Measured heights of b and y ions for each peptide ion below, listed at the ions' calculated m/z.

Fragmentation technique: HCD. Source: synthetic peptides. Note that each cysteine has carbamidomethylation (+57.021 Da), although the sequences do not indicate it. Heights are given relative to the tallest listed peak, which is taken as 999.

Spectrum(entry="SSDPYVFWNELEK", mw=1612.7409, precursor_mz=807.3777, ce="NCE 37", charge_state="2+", peak_list=[(147.113, 362, "y1"), (175.071, 124, "b2"), (276.155, 254, "y2"), (290.098, 221, "b3"), (387.151, 160, "b4"), (389.239, 432, "y3"), (518.282, 269, "y4"), (550.214, 161, "b5"), (632.325, 629, "y5"), (649.283, 61, "b6"), (818.404, 644, "y6"), (965.473, 999, "y7"), (1064.541, 603, "y8"), (1227.604, 183, "y9"), (1324.657, 116, "y10")])

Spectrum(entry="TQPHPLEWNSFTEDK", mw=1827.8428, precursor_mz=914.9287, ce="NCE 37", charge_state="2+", peak_list=[(147.113, 385, "y1"), (230.114, 999, "b2"), (262.140, 549, "y2"), (327.166, 71, "b3"), (391.182, 66, "y3"), (464.225, 304, "b4"), (492.230, 348, "y4"), (639.298, 197, "y5"), (683.320, 85, "y11++"), (726.330, 281, "y6"), (803.405, 84, "b7"), (840.373, 281, "y7"), (1026.453, 290, "y8"), (1155.495, 185, "y9"), (1268.579, 111, "y10"), (1365.632, 871, "y11")])

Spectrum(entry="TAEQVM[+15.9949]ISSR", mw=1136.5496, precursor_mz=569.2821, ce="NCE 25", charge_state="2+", peak_list=[(173.092, 851, "b2"), (175.119, 56, "y1"), (262.151, 222, "y2"), (302.135, 370, "b3"), (305.155, 19, "y5++"), (349.183, 743, "y3"), (354.689, 124, "y6++"), (418.718, 174, "y7++"), (430.193, 315, "b4"), (462.267, 453, "y4"), (483.240, 698, "y8++"), (518.758, 186, "y9++"), (529.262, 258, "b5"), (609.302, 999, "y5"), (676.297, 102, "b6"), (708.371, 810, "y6"), (789.381, 95, "b7"), (836.429, 657, "y7"), (876.413, 40, "b8"), (963.445, 3, "b9"), (965.472, 591, "y8"), (1036.509, 29, "y9")])

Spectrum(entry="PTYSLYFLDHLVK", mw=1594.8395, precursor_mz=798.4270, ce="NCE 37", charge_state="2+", peak_list=[(147.113, 324, "y1"), (199.108, 999, "b2"), (246.181, 234, "y2"), (359.265, 204, "y3"), (362.171, 256, "b3"), (449.203, 426, "b4"), (496.324, 874, "y4"), (562.287, 115, "b5"), (611.351, 304, "y5"), (619.298, 126, "b10++"), (724.435, 272, "y6"), (871.504, 500, "y7"), (1034.567, 591, "y8"), (1100.530, 115, "b9"), (1147.651, 201, "y9"), (1234.683, 347, "y10"), (1237.589, 29, "b10"), (1397.746, 173, "y11"), (1498.794, 85, "y12")])

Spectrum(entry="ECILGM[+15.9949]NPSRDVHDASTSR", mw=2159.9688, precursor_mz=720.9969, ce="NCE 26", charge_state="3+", peak_list=[(175.119, 4, "y1"), (290.081, 52, "b2"), (387.180, 28, "y7++"), (403.165, 38, "b3"), (436.715, 37, "y8++"), (450.231, 5, "y4"), (516.249, 8, "b4"), (521.268, 19, "y5"), (572.279, 2, "y10++"), (573.270, 1, "b5"), (636.295, 27, "y6"), (645.284, 6, "b11++"), (664.321, 20, "y12++"), (721.343, 999, "y13++"), (763.348, 15, "b13++"), (773.354, 23, "y7"), (794.860, 15, "y14++"), (820.861, 6, "b14++"), (823.371, 99, "y15++"), (856.380, 2, "b15++"), (872.422, 4, "y8"), (879.913, 87, "y16++"), (936.455, 69, "y17++"), (987.449, 2, "y9"), (1289.561, 10, "b11"), (1388.630, 2, "b12")])

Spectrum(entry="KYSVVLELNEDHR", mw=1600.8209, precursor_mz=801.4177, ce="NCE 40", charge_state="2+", peak_list=[(175.119, 399, "y1"), (292.166, 82, "b2"), (312.178, 999, "y2"), (379.198, 37, "b3"), (427.205, 41, "y3"), (478.266, 34, "b4"), (556.247, 17, "y4"), (670.290, 42, "y5"), (783.374, 112, "y6"), (912.417, 98, "y7"), (1025.501, 147, "y8"), (1124.569, 126, "y9"), (1223.638, 32, "y10"), (1310.670, 62, "y11")])

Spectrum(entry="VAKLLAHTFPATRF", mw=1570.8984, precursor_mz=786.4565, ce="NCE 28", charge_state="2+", peak_list=[(171.113, 35, "b2"), (299.208, 165, "b3"), (322.187, 34, "y2"), (412.292, 454, "b4"), (488.754, 51, "y8++"), (525.376, 318, "b5"), (580.814, 85, "y10++"), (591.325, 416, "y5"), (596.413, 372, "b6"), (637.356, 245, "y11++"), (701.404, 322, "y12++"), (703.917, 135, "b13++"), (733.472, 278, "b7"), (736.922, 151, "y13++"), (738.393, 300, "y6"), (834.520, 175, "b8"), (839.441, 521, "y7"), (976.500, 999, "y8"), (981.588, 244, "b9"), (1047.537, 808, "y9"), (1160.621, 525, "y10"), (1273.705, 185, "y11")])

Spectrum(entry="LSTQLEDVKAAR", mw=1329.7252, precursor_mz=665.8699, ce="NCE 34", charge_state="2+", peak_list=[(175.119, 196, "y1"), (201.123, 193, "b2"), (246.156, 94, "y2"), (302.171, 10, "b3"), (317.193, 243, "y3"), (330.195, 19, "y6++"), (394.717, 35, "y7++"), (430.230, 136, "b4"), (445.288, 284, "y4"), (451.259, 114, "y8++"), (515.288, 129, "y9++"), (543.314, 40, "b5"), (544.357, 466, "y5"), (565.812, 330, "y10++"), (578.814, 16, "b11++"), (609.328, 290, "y11++"), (659.383, 507, "y6"), (672.356, 8, "b6"), (787.383, 18, "b7"), (788.426, 999, "y7"), (901.510, 939, "y8"), (1029.569, 242, "y9"), (1130.616, 170, "y10"), (1156.621, 9, "b11"), (1217.648, 87, "y11")])

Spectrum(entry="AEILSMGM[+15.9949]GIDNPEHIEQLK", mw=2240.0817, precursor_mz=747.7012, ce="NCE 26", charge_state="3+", peak_list=[(147.113, 23, "y1"), (201.087, 409, "b2"), (260.197, 25, "y2"), (314.171, 448, "b3"), (384.224, 16, "y6++"), (388.255, 28, "y3"), (427.255, 86, "b4"), (497.272, 26, "y8++"), (514.287, 28, "b5"), (517.298, 43, "y4"), (554.293, 36, "y9++"), (611.807, 31, "y10++"), (630.382, 33, "y5"), (645.328, 13, "b6"), (668.349, 18, "y11++"), (696.859, 92, "y12++"), (770.377, 65, "y13++"), (798.888, 471, "y14++"), (864.408, 303, "y15++"), (896.484, 12, "y7"), (907.924, 999, "y16++"), (964.466, 477, "y17++"), (993.536, 104, "y8"), (1021.008, 185, "y18++"), (1107.579, 56, "y9"), (1222.606, 55, "y10"), (1392.712, 18, "y12")])

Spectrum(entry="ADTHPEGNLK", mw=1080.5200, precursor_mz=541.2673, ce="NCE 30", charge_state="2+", peak_list=[(147.113, 145, "y1"), (187.071, 51, "b2"), (260.197, 34, "y2"), (288.119, 16, "b3"), (397.711, 205, "y7++"), (411.672, 29, "b8++"), (425.178, 283, "b4"), (431.261, 53, "y4"), (448.235, 483, "y8++"), (505.749, 87, "y9++"), (560.304, 39, "y5"), (657.357, 999, "y6"), (794.416, 43, "y7"), (822.338, 89, "b8"), (895.463, 29, "y8"), (935.422, 73, "b9")])

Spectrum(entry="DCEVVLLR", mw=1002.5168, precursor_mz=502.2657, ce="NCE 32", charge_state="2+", peak_list=[(175.119, 159, "y1"), (250.681, 5, "y4++"), (276.065, 385, "b2"), (288.203, 119, "y2"), (401.287, 312, "y3"), (405.107, 304, "b3"), (444.752, 29, "y7++"), (500.355, 761, "y4"), (504.176, 83, "b4"), (599.424, 776, "y5"), (603.244, 14, "b5"), (716.328, 2, "b6"), (728.466, 999, "y6"), (888.497, 7, "y7")])

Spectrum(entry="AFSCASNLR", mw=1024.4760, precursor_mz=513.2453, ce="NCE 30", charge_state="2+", peak_list=[(175.119, 45, "y1"), (219.113, 230, "b2"), (288.203, 21, "y2"), (306.145, 44, "b3"), (360.677, 71, "y6++"), (402.246, 35, "y3"), (404.193, 80, "y7++"), (477.727, 32, "y8++"), (489.278, 223, "y4"), (560.315, 436, "y5"), (720.346, 298, "y6"), (807.378, 999, "y7"), (954.446, 12, "y8")])